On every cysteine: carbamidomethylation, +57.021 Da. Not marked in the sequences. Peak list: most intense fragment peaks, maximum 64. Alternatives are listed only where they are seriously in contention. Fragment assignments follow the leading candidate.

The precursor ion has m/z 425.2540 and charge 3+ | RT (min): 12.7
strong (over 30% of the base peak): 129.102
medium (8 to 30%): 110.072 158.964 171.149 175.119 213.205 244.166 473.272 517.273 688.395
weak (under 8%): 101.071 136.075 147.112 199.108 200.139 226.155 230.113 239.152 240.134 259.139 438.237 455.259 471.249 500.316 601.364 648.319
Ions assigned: y1-H2O 129.10; b5 473.27; y2 244.17; y6 688.40; Q immonium 101.07; y1 147.11; b5-H2O 455.26; y2-H2O 226.16; y5 601.36; y4 500.32; b2 200.14
Best hit: KASSVLSTQKPK
P(correct): 99%
Mods: none; Monoisotopic mass: 1272.7402 Da; Precursor error: +0.0 ppm; Explained intensity: 53%; Source protein: Uncharacterized protein (DPMN_117991, A0A9D4GG25); Position in protein: 123-134; Precursor neutral mass: 1272.740 Da; Stretches of unproven order: K1-A2, S3-V5, Q9-K10

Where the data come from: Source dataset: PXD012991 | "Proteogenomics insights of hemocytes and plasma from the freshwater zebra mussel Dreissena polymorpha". The origin of the sample is Dreissena polymorpha. Proteins were subjected to digestion with trypsin. MS/MS acquired on Q Exactive.